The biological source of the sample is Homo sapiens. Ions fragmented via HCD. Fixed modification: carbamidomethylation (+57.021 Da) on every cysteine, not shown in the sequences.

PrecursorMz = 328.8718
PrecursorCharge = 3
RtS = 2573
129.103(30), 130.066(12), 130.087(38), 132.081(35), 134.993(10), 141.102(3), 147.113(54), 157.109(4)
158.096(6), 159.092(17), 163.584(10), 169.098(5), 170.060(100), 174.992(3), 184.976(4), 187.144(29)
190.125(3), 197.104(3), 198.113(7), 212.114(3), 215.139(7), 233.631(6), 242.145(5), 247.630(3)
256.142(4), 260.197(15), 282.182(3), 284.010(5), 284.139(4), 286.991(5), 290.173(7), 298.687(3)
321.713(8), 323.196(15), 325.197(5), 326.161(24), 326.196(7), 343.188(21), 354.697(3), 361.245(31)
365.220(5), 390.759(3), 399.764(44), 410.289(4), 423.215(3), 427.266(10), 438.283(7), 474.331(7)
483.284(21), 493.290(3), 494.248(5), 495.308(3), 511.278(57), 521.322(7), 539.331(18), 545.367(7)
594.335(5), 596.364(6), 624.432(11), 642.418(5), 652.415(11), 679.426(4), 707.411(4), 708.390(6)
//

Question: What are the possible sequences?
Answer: WRPAITIK
Confidence: confident

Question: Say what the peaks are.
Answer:
147.11	y1
260.20	y2
361.25	y3
474.33	y4
545.37	y5
642.42	y6
321.71	y6++
399.76	y7++
343.19	b2
511.28	b4
256.14	b4++
129.10	y1-H2O
130.09	y1-NH3
390.76	y7-H2O++
326.16	b2-NH3
163.58	b2-NH3++
423.22	b3-NH3
494.25	b4-NH3
247.63	b4-NH3++
708.39	b6-NH3
354.70	b6-NH3++
483.28	a4
323.20	parent-NH3+++
141.10	int PA-CO
169.10	int PA
187.14	int IT-CO
215.14	int IT
282.18	int PAI
325.20	int RPA
438.28	int RPAI
159.09	W immonium

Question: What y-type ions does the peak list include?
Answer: y1, y2, y3, y4, y5, y6 and y7.

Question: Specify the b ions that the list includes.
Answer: b2 and b4.

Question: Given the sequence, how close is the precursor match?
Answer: Error +2.0 ppm vs. calculated m/z 328.8712.